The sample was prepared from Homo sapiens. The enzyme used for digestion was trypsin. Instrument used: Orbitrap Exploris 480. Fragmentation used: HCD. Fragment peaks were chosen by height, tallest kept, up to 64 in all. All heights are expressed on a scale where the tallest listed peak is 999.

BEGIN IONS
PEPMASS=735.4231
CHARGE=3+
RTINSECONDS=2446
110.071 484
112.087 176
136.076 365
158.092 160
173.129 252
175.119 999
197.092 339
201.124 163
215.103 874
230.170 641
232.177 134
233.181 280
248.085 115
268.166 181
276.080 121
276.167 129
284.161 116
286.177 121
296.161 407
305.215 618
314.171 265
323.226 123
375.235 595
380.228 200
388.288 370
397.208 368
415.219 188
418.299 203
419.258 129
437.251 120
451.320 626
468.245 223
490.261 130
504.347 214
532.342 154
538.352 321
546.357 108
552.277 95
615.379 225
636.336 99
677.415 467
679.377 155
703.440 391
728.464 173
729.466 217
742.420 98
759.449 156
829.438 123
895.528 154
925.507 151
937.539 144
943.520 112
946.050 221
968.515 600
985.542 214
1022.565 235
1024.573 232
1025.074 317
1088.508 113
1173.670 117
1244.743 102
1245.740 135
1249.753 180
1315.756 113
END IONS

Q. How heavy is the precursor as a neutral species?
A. The m/z less the proton mass (1.00728), all multiplied by 3, is 2203.247 Da.

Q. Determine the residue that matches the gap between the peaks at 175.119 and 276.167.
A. Subtraction gives 101.048, which matches the residue mass of threonine (T) (101.048).

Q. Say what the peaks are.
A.
mz,ion
175.12,y1
276.17,y2
375.24,y3
490.26,y4
759.45,y6
380.23,y6++
985.54,y8
895.53,y13++
946.05,y14++
215.10,b2
314.17,b3
415.22,b4
158.09,y1-NH3
742.42,y6-NH3
968.52,y8-NH3
937.54,y14-NH3++
197.09,b2-H2O
296.16,b3-H2O
397.21,b4-H2O
468.25,b5-H2O
286.18,a3
173.13,internal-TV-CO
201.12,internal-TV
112.09,R-NH3 immonium
305.22,intact tag

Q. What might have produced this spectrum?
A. [Acetyl]-ATVTATTK[TMTpro]VPEIRDVTR
Assignment confidence: 99%

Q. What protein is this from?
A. RuvB-like 2 (RUVBL2, Q9Y230), residues 2 to 18.

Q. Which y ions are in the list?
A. y1, y2, y3, y4, y6, y8, y13 and y14.

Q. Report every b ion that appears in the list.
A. b2, b3 and b4.

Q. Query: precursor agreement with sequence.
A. The computed m/z is 735.4238; the error is therefore -1.0 ppm.